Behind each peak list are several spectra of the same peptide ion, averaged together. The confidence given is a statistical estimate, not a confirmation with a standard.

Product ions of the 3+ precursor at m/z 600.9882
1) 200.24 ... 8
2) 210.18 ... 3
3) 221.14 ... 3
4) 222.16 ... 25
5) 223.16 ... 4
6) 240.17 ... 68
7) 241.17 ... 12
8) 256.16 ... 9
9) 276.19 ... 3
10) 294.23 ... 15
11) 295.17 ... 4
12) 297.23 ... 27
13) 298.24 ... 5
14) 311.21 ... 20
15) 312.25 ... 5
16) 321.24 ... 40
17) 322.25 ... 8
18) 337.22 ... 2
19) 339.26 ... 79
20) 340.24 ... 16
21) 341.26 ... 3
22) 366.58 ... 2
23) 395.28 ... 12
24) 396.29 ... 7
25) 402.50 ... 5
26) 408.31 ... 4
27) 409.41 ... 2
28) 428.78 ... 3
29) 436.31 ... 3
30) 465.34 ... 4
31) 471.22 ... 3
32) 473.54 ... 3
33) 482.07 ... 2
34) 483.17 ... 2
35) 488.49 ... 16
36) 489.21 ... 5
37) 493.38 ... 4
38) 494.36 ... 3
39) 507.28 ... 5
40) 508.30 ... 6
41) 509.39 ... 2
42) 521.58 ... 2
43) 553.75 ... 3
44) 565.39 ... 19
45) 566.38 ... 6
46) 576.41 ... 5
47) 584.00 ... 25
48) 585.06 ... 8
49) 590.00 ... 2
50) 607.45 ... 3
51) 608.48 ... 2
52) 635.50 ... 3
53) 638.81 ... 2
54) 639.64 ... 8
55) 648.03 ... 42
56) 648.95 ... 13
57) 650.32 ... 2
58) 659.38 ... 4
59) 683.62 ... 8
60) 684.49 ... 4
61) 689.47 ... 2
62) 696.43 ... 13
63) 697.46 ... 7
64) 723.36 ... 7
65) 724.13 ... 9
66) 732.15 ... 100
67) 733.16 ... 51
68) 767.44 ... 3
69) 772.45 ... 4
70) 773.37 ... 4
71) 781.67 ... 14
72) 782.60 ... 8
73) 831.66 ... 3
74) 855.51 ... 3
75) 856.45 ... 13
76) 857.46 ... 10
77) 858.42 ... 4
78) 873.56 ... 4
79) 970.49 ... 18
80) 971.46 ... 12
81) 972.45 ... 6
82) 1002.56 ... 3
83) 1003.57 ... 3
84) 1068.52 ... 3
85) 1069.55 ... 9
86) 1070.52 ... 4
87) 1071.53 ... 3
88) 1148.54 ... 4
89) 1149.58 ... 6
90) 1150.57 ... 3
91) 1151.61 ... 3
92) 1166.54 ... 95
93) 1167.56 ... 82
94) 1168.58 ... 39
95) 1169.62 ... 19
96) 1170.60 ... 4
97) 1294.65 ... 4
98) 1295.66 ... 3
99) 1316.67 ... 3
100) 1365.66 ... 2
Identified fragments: 294.23 y2+ +FK, 395.28 y3+ +T, 508.30 y4+ +L, 565.39 y5+ +G, 696.43 y6+ +M, 856.45 y7+ +C(+57.02), 428.78 y7++, 970.49 y8+ +N, 1069.55 y9+ +V, 1166.54 y10+ +P, 584.00 y10++, 1294.65 y11+ +K, 648.03 y11++, 1365.66 y12+ +A, 683.62 y12++, 732.15 y13++ +P, 488.49 y13+++, 781.67 y14++ +V, 240.17 b2+ +Q(-17.03)K, 339.26 b3+ +V, 436.31 b4+ +P, 507.28 b5+ +A, 635.50 b6+ +K, 831.66 b8+ +PV, 276.19 y2-H2O+, 222.16 b2-H2O+, 321.24 b3-H2O+, 311.21 a3+, 509.39 y4+ isotope, 566.38 y5+ isotope, 697.46 y6+ isotope, 971.46 y8+ isotope, 1070.52 y9+ isotope, 1167.56 y10+ isotope, 1295.66 y11+ isotope
Best match: Q(-17.03)KVPAKPVNC(+57.02)MGLTFK, probability 99%
Chemical formula: C81H133N21O21S2 | Theoretical neutral mass: 1799.9426 Da | Protein match: Dihydroorotate dehydrogenase (quinone) (pyrD, P0A7E1) | Residues the ladder does not order: Q1-K2, F15-K16

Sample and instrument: Sample source (organism): Escherichia coli. Fragmentation was carried out by HCD. MS2 resolution: low (0.5 m/z tolerance).